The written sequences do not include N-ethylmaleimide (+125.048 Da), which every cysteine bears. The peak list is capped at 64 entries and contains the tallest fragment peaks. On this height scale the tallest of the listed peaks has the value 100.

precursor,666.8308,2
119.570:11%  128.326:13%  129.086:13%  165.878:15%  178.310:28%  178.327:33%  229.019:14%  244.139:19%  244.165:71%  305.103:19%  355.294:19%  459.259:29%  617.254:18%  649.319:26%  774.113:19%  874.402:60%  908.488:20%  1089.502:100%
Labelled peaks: 244.165 -> y2; 459.259 -> y4; 244.139 -> b2; 874.402 -> b8; 1089.502 -> b10
Peptide call: SRPPSSFDSQPK - likely

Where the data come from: The study's record names Yarrowia lipolytica and Rhodotorula toruloides. Digested with trypsin. The fragmentation method was HCD.